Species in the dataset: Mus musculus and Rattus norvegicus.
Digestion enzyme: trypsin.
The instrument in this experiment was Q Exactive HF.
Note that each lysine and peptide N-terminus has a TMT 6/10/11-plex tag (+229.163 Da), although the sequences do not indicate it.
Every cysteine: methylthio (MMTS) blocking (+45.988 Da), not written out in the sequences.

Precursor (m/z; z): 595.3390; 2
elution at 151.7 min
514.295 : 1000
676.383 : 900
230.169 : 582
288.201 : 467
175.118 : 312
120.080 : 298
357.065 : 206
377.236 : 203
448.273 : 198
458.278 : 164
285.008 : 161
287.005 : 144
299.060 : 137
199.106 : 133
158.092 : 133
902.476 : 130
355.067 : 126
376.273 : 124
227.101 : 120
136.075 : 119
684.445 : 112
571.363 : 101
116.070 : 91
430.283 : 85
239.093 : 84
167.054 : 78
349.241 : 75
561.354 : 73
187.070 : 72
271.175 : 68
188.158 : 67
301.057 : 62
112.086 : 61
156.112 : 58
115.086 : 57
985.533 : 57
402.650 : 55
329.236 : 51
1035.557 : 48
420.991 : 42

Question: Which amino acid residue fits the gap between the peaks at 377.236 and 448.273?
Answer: For a gap of 71.037, the match is alanine (A), with residue mass 71.037.

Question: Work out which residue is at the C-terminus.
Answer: It is arginine (R).

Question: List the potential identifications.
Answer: {"FAIDPELR": "99%"}

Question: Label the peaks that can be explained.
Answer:
mz,ion
112.09,immonium R-NH3
120.08,immonium F
158.09,y1-NH3
175.12,y1
199.11,internal-PE-CO
227.10,internal-PE
230.17,cleaved tag
271.18,y2-NH3
288.20,y2
349.24,a1
377.24,b1
448.27,b2
514.30,y4
561.35,b3
676.38,b4
902.48,b6

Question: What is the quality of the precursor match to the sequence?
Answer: Using the theoretical m/z of 595.3426, one obtains an error of -6.0 ppm.

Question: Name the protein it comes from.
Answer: Hormone-sensitive lipase (Lipe, P54310, Mus musculus), residues 215 to 222; number of other genes with the same peptide: 1.

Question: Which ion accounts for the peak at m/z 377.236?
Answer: Ion: b1. m/z: 377.236. Corresponds to the first residue (F), charge 1+.

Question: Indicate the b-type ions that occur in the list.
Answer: b1, b2, b3, b4 and b6.